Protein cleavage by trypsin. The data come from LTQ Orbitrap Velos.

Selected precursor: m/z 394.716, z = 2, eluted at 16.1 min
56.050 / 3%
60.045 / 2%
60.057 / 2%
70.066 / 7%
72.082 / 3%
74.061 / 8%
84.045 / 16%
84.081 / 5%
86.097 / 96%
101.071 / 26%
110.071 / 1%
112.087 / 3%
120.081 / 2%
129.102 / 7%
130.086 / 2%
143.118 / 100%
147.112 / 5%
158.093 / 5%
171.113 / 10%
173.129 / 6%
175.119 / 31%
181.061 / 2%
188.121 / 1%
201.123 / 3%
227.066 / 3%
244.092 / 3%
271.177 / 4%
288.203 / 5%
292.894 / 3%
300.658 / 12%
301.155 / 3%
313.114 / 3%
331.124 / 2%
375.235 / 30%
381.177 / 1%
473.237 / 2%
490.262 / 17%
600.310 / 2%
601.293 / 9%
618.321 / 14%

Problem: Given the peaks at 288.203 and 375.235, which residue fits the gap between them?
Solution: The distance between the peaks is 87.032, which fits the residue mass of serine (S), 87.032.

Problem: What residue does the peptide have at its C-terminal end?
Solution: Residue: arginine (R).

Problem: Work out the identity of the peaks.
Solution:
175.119	y1
288.203	y2
375.235	y3
490.262	y4
618.321	y5
171.113	b2
158.093	y1-17
473.237	y4-17
600.310	y5-18
601.293	y5-17
300.658	y5-18(2+)
143.118	a2
271.177	a3
173.129	internal-SI-28
201.123	internal-SI
244.092	internal-QD
313.114	internal-QDS-18
331.124	internal-QDS
60.045	immonium S
84.045	immonium Q-17
86.097	immonium L/I
101.071	immonium Q
112.087	immonium R-17

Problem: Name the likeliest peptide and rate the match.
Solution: GLQDSIR (99%)

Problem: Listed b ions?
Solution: b2.

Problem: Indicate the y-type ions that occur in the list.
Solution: y1, y2, y3, y4 and y5.

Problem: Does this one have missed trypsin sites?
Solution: No missed sites.

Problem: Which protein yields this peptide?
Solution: Desmoplakin (DSP, P15924), residues 394 to 400.